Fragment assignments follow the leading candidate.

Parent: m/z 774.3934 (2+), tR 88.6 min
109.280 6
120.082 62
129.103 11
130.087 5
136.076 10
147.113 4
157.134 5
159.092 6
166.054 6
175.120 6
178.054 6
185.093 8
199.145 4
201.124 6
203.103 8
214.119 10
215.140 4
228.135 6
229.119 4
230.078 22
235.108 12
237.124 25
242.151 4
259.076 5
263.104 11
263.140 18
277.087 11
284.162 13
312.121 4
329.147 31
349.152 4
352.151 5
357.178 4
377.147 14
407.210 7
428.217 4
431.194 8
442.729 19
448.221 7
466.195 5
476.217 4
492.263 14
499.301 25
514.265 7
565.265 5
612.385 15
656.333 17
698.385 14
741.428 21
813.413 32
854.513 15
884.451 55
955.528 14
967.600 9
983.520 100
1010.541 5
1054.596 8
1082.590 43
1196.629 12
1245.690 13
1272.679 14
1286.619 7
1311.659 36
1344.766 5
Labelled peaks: 983.520: b9; 120.082: immonium F; 884.451: b8; 1082.590: b10; 1311.659: b12; 813.413: b7; 329.147: internal VND; 237.124: y2; 230.078: internal ND; 442.729: b8^2; 656.333: b12^2; 698.385: b6; 492.263: b9^2; 955.528: a9; 377.147: internal NDF; 1196.629: b11; 235.108: internal DF-CO; 263.104: internal DF; 214.119: internal VN; 1054.596: a10; 514.265: b4; 407.210: b7^2; 201.124: internal DL-CO; 352.151: y3; 565.265: y5; 466.195: y4; 229.119: internal DL; 428.217: internal VVND; 199.145: internal VV; 476.217: internal VNDF; 357.178: internal ADAV
Hits:
#1 RLEDLADAVVNDFA	0.99
Modifications: none
Theoretical neutral mass: 1546.7627 Da
Mass error: +6.1 ppm
Matched intensity: 67%

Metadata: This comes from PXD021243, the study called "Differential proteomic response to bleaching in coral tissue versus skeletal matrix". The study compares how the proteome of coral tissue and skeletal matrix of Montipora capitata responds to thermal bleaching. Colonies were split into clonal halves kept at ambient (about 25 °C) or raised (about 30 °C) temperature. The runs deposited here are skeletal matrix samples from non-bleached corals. Proteolytic enzyme: trypsin. Measured on Q Exactive (HCD).